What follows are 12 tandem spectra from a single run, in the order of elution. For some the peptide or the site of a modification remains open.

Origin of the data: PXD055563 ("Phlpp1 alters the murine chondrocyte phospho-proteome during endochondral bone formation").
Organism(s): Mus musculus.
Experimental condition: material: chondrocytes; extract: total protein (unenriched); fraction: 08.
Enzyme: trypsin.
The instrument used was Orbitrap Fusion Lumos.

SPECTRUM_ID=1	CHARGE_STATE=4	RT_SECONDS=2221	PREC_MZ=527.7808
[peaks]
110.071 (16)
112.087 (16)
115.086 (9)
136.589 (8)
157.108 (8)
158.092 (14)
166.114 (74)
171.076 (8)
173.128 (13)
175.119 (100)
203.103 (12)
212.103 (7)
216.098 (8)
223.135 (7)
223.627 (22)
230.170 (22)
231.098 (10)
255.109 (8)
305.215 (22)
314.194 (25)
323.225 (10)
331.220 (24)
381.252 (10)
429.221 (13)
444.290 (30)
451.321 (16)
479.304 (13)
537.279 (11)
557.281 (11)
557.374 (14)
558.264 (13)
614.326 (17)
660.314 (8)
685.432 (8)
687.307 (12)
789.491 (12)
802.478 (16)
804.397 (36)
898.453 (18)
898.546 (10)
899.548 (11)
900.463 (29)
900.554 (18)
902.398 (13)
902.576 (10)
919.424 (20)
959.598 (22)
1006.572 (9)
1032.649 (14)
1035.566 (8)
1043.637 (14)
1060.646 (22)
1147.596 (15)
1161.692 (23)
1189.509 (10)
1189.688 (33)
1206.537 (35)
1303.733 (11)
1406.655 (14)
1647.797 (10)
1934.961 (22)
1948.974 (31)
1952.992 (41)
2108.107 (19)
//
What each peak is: 175.119 [y1] | 331.220 [y2] | 166.114 [y2^2] | 223.627 [y3^2] | 919.424 [y7] | 1206.537 [y10] | 660.314 [y11^2] | 1406.655 [y12] | 1647.797 [y14] | 789.491 [b4] | 902.576 [b5] | 959.598 [b6] | 1060.646 [b7] | 1189.688 [b8] | 1303.733 [b9] | 157.108 [y1-H2O] | 158.092 [y1-NH3] | 314.194 [y2-NH3] | 429.221 [y3-NH3] | 557.281 [y4-H2O] | 558.264 [y4-NH3] | 687.307 [y5-NH3] | 902.398 [y7-NH3] | 1189.509 [y10-NH3] | 557.374 [b2-NH3] | 685.432 [b3-NH3] | 1032.649 [a7] | 1161.692 [a8] | 2108.107 [prec] | 203.103 [int(TE-CO)] | 216.098 [int(QS)] | 231.098 [int(TE)] | 112.087 [immonium R-NH3] | 305.215 [whole tag]
Best match: [+304.2071]-RLQSIGTENTEEN[+0.9840]RR
Match confidence: confident
PTMs: a TMTpro tag on the N-terminus and deamidation on N13; Precursor mass error: -0.1 ppm; Stretches of unproven order: L2-Q3, T10-E12

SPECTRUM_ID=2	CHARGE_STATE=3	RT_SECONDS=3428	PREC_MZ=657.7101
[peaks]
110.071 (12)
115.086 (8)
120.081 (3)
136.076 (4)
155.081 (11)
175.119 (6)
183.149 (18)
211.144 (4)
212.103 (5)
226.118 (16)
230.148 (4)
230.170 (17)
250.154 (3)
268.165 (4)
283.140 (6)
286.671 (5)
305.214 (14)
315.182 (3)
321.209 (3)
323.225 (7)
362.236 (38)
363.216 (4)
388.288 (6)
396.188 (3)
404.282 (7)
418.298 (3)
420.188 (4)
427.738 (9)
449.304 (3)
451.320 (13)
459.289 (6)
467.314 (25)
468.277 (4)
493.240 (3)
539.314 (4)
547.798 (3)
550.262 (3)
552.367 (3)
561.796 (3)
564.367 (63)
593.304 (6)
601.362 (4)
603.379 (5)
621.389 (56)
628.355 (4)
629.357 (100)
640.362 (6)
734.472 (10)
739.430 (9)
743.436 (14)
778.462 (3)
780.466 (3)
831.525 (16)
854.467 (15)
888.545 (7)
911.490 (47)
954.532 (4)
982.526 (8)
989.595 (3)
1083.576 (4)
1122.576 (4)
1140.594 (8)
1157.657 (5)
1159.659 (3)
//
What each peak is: 451.320 [y1] | 564.367 [y2] | 621.389 [y3] | 734.472 [y4] | 831.525 [y5] | 888.545 [y6] | 989.595 [y7] | 362.236 [b1] | 459.289 [b2] | 629.357 [b4] | 854.467 [b6] | 911.490 [b7] | 982.526 [b8] | 1083.576 [b9] | 1140.594 [b10] | 603.379 [y3-H2O] | 1122.576 [b10-H2O] | 601.362 [a4] | 954.532 [a8] | 155.081 [int(GP)] | 183.149 [int(PL-CO)] | 211.144 [int(PL)] | 226.118 [int(PQ)] | 268.165 [int(GPL)] | 283.140 [int(GPQ)] | 396.188 [int(P[+15.9949]GPQ)] | 493.240 [int(PP[+15.9949]GPQ)] | 550.262 [int(PP[+15.9949]GPQG)] | 305.214 [whole tag]
Best match: [+304.2071]-GPP[+15.9949]GPQGATGPLGP[+15.9949]K[+304.2071]
Match confidence: likely

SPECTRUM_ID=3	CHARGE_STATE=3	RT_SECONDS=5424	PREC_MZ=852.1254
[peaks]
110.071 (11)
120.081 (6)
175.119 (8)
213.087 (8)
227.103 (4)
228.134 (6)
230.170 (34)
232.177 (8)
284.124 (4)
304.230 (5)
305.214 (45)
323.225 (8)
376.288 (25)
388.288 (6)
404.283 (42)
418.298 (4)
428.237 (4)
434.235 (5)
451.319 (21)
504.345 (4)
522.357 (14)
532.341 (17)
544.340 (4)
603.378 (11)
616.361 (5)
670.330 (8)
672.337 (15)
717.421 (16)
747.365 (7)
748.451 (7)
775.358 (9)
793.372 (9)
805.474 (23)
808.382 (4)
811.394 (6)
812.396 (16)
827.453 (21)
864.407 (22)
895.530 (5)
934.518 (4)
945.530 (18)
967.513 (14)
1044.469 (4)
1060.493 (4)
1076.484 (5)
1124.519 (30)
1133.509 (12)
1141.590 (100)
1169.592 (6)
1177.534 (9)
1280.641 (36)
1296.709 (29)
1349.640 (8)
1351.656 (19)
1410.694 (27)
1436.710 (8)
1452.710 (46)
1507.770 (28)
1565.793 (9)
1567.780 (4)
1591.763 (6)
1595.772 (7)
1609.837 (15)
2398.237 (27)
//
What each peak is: 451.319 [y1] | 522.357 [y2] | 748.451 [y4] | 805.474 [y5] | 934.518 [y6] | 1609.837 [y12] | 404.283 [b1] | 532.341 [b2] | 603.378 [b3] | 717.421 [b4] | 945.530 [b6] | 1280.641 [b9] | 1507.770 [b11] | 376.288 [a1] | 504.345 [a2] | 284.124 [int(EGP)] | 305.214 [whole tag]
Best match: [+304.2071]-VQANLDTPDINIEGPEAK[+304.2071] and a sodium ion in place of a proton (+21.982 Da), position not fixed by the fragments
Match confidence: probable
Protein: AHNAK nucleoprotein (Ahnak, E9Q616); Location: 4944-4961

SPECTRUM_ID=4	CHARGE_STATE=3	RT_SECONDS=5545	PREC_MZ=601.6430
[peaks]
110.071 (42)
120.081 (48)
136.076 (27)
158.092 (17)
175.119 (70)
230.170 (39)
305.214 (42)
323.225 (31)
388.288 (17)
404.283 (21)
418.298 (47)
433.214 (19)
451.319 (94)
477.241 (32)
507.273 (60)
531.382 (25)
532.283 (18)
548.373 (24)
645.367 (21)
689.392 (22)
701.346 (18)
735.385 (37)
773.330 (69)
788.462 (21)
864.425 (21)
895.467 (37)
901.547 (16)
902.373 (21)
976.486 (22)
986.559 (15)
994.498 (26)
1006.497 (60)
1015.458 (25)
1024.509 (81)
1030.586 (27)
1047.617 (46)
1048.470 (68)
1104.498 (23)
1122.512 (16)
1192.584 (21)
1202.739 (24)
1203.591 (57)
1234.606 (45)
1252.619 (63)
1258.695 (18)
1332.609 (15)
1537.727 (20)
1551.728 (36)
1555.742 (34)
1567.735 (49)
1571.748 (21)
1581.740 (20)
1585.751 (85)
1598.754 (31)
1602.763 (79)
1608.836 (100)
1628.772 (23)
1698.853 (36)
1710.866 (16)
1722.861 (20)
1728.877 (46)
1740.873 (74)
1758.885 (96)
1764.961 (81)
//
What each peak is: 175.119 [y1] | 477.241 [y5] | 689.392 [y7] | 788.462 [y8] | 901.547 [y9] | 1030.586 [y10] | 507.273 [b2] | 773.330 [b4] | 902.373 [b5] | 1015.458 [b6] | 158.092 [y1-NH3] | 305.214 [whole tag]
Best match: [+304.2071]-SDIDEIVLVGGSTR with a calcium ion in place of two protons (+37.947 Da) (unlocalised)
Match confidence: probable
Protein: Endoplasmic reticulum chaperone BiP (Hspa5, P20029); Location: 355-368

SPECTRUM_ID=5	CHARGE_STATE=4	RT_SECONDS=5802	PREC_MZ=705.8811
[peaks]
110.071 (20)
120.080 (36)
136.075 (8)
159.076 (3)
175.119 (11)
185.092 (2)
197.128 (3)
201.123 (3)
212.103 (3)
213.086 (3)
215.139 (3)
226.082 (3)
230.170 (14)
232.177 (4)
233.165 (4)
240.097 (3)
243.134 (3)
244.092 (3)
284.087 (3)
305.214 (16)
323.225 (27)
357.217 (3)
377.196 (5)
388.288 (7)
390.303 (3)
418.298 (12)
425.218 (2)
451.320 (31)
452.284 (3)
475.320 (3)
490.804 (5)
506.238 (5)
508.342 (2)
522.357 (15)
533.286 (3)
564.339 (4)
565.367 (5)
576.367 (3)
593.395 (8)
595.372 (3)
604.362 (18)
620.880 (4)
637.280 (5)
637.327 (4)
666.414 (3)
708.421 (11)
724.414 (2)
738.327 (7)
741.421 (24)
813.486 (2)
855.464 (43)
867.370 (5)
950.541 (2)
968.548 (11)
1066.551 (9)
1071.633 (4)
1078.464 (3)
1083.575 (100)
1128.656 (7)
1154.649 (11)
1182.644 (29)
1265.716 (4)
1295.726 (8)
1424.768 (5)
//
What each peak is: 451.320 [y1] | 522.357 [y2] | 593.395 [y3] | 708.421 [y4] | 418.298 [b1] | 475.320 [b2] | 604.362 [b3] | 741.421 [b4] | 855.464 [b5] | 968.548 [b6] | 1083.575 [b7] | 1182.644 [b8] | 1295.726 [b9] | 1424.768 [b10] | 950.541 [b6-H2O] | 1066.551 [b7-NH3] | 533.286 [b7-H2O^2] | 390.303 [a1] | 576.367 [a3] | 1154.649 [a8] | 215.139 [int(LE-CO)] | 226.082 [int(NE-H2O)] | 243.134 [int(LE)] | 244.092 [int(NE)] | 110.071 [immonium H] | 120.080 [immonium F] | 305.214 [whole tag]
Best match: [+304.2071]-LGEHNIDVLEGNEQFIN[+0.9840]AAK[+304.2071]
Match confidence: probable
PTMs: a TMTpro tag on the N-terminus, deamidation on N17 and a TMTpro tag on K20; Precursor mass error: +0.1 ppm; Protein: Trypsin (P00761); Location: 58-77; Stretches of unproven order: G11-I16

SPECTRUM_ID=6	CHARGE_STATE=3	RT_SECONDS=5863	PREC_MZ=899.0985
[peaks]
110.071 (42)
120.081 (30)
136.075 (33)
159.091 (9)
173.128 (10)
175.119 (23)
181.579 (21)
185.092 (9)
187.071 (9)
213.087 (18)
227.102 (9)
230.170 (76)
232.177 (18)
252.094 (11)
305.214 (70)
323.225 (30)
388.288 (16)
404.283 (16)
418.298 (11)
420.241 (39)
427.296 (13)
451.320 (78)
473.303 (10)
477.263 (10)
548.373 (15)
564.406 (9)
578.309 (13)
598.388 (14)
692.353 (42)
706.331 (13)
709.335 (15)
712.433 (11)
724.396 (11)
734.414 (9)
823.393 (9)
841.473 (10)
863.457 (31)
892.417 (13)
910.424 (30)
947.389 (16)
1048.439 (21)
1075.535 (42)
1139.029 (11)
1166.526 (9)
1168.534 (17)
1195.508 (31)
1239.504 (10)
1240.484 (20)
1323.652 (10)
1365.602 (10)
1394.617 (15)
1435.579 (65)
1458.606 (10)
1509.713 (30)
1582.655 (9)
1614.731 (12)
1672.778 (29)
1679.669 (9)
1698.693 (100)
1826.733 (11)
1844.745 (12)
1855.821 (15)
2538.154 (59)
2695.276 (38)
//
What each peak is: 451.320 [y1] | 598.388 [y2] | 712.433 [y3] | 863.457 [y4] | 1075.535 [y6] | 1323.652 [y8] | 1509.713 [y10] | 1672.778 [y11] | 420.241 [b1] | 477.263 [b2] | 578.309 [b3] | 692.353 [b5] | 823.393 [b6] | 910.424 [b7] | 892.417 [b7-H2O] | 2695.276 [prec] | 120.081 [immonium F] | 136.075 [immonium Y] | 305.214 [whole tag]
Best match: [+304.2071]-DGTGGMSIYGETFPDENFK[+304.2071], carrying a sodium ion in place of a proton (+21.982 Da) at an undetermined site
Match confidence: probable
Protein: Peptidyl-prolyl cis-trans isomerase C (Ppic, P30412); Location: 105-123

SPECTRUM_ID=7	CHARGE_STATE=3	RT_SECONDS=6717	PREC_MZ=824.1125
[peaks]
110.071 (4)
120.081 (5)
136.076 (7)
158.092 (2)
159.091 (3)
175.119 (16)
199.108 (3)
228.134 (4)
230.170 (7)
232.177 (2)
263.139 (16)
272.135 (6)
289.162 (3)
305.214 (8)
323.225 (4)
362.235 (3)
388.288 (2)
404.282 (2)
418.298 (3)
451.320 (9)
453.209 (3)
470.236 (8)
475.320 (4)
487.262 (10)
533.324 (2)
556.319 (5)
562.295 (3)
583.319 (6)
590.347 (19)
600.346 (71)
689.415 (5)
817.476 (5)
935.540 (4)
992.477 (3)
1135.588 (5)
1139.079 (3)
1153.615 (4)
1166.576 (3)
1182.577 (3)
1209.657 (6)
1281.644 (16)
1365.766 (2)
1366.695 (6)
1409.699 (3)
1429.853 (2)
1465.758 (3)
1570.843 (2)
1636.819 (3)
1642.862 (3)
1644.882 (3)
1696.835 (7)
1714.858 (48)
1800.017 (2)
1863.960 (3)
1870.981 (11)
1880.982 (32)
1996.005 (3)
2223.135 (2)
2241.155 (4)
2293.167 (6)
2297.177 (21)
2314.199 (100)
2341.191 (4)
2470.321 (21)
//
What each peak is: none
Best match: no peptide assigned

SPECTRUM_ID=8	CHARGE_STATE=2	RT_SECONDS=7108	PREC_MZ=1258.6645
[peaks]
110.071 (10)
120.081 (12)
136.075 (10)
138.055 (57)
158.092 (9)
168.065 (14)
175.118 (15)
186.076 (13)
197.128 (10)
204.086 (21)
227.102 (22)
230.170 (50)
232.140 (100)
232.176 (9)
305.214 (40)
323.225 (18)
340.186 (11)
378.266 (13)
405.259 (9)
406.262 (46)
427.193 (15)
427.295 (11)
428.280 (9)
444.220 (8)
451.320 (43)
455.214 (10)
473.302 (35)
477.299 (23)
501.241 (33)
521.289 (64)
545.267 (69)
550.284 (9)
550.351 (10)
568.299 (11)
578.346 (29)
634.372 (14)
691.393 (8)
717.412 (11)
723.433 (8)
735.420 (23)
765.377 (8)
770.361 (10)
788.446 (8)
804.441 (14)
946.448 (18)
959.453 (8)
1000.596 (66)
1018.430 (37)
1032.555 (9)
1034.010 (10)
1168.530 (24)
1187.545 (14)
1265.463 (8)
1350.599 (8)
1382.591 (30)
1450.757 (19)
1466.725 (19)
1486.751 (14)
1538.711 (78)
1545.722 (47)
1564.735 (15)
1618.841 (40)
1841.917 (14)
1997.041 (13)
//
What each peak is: 451.320 [y1] | 788.446 [y4] | 1000.596 [y6] | 1450.757 [y10] | 1618.841 [y12] | 406.262 [b1] | 521.289 [b2] | 634.372 [b3] | 735.420 [b4] | 717.412 [b4-H2O] | 378.266 [a1] | 120.081 [immonium F] | 136.075 [immonium Y] | 305.214 [whole tag]
Best match: [+304.2071]-TDITYPAGFMDVISIDK[+304.2071] with a sodium ion in place of a proton (+21.982 Da) (unlocalised)
Match confidence: probable
Protein: Small ribosomal subunit protein eS4 (Rps4x, P62702); Location: 78-94

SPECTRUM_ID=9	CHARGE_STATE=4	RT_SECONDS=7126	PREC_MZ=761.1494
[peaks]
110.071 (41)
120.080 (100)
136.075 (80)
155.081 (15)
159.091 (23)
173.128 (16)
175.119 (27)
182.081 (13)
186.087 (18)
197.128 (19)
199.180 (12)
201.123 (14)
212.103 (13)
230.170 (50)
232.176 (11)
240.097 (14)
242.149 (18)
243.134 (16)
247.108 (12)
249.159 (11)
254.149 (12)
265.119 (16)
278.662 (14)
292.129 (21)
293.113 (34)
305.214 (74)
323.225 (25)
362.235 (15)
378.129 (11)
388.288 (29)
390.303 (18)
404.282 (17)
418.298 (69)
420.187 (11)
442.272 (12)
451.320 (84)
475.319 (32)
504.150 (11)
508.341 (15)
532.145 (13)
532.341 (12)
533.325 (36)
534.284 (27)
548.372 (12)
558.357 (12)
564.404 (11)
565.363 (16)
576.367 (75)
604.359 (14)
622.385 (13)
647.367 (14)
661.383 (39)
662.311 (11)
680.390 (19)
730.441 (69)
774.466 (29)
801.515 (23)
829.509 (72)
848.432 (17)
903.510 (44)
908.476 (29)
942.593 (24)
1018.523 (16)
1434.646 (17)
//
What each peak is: 451.320 [y1] | 565.363 [y2] | 680.390 [y3] | 418.298 [b1] | 533.325 [b2] | 661.383 [b3] | 774.466 [b4] | 903.510 [b5] | 1434.646 [b9] | 390.303 [a1] | 532.145 [int(C[+47.9847]DHQ)] | 110.071 [immonium H] | 120.080 [immonium F] | 305.214 [whole tag]
Best match: [+304.2071]-IDQLEC[+47.9847]DHQLIQEALIFDNK[+304.2071]
Match confidence: unlikely

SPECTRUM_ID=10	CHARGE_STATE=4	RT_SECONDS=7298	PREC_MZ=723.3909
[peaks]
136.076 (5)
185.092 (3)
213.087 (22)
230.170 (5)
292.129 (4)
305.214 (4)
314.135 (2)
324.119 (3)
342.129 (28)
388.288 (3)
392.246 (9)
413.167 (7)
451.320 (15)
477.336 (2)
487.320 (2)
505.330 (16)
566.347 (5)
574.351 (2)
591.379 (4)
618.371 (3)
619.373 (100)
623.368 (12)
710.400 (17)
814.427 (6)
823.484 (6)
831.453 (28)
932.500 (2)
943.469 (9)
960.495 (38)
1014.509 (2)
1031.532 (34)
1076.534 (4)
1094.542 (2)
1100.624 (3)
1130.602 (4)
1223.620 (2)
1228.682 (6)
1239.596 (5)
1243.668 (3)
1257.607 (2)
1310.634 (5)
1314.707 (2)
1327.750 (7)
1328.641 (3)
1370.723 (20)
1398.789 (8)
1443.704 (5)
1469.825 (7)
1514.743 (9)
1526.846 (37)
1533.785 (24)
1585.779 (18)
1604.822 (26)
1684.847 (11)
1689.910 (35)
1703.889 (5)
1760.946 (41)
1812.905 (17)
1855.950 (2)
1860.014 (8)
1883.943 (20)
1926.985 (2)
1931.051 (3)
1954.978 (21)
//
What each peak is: none
Best match: none found

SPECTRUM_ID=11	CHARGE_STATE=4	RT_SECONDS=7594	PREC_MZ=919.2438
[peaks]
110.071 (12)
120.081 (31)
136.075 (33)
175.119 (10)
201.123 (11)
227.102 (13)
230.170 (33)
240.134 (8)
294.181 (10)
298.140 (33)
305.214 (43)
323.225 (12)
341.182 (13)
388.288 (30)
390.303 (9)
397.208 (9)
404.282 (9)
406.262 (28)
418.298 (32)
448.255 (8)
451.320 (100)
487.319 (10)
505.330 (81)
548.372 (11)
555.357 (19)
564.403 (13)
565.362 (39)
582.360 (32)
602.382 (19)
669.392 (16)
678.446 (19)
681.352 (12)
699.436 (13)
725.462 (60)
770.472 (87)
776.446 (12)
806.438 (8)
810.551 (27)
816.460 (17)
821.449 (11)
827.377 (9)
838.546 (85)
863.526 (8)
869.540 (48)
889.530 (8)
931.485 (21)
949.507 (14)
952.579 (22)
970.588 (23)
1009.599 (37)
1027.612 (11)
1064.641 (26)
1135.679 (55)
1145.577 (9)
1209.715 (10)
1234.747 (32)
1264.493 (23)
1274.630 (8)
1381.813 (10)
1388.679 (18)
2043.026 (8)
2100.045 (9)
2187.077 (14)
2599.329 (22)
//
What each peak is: 451.320 [y1] | 565.362 [y2] | 678.446 [y3] | 863.526 [y5] | 2043.026 [y16] | 2100.045 [y17] | 2187.077 [y18] | 406.262 [b1] | 505.330 [b2] | 602.382 [b3] | 699.436 [b4] | 770.472 [b5] | 869.540 [b6] | 970.588 [b7] | 1027.612 [b8] | 487.319 [b2-H2O] | 952.579 [b7-H2O] | 1009.599 [b8-H2O] | 1209.715 [b10-H2O] | 201.123 [int(VT)] | 294.181 [int(VPP)] | 120.081 [immonium F] | 305.214 [whole tag]
Best match: [+304.2071]-TVPPAVTGVTFLSGGQSEEEASINLNAINK[+304.2071] plus a sodium ion in place of a proton (+21.982 Da), site not determined
Match confidence: probable
Protein: Fructose-bisphosphate aldolase A (Aldoa, P05064); Location: 260-289

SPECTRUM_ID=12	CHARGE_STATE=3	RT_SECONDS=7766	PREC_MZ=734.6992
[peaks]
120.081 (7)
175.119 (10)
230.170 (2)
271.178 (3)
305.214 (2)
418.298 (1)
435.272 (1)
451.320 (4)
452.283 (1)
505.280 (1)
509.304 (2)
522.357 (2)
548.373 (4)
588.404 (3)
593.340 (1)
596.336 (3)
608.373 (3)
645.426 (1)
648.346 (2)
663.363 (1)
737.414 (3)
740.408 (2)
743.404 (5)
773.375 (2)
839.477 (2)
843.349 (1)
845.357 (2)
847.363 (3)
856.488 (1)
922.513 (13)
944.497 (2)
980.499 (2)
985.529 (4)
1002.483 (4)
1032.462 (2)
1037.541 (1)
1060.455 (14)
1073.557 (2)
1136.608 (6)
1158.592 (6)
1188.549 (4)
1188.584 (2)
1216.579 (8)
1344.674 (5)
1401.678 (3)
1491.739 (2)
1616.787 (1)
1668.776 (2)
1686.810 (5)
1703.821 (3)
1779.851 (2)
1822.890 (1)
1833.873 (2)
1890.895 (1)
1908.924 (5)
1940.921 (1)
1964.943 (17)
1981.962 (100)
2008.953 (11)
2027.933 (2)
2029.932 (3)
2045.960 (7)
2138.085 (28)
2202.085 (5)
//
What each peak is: 175.119 [y1] | 435.272 [y3] | 593.340 [y5] | 740.408 [y6] | 839.477 [y7] | 452.283 [b1] | 509.304 [b2] | 608.373 [b3] | 737.414 [b4] | 1002.483 [b6] | 1216.579 [b8] | 271.178 [y2-NH3] | 505.280 [y4-NH3] | 922.513 [y8-CH4SO] | 1037.541 [y9-CH4SO] | 1136.608 [y10-CH4SO] | 1401.678 [y12-CH4SO] | 1686.810 [y15-CH4SO] | 1616.787 [b12-CH4SO] | 1703.821 [b13-CH4SO] | 1188.584 [a8] | 2202.085 [prec] | 120.081 [immonium F] | 305.214 [whole tag]
Best match: [+304.2071]-FGVEQDVDM[+15.9949]VFASFIR, carrying a sodium ion in place of a proton (+21.982 Da) at an undetermined site
Match confidence: possible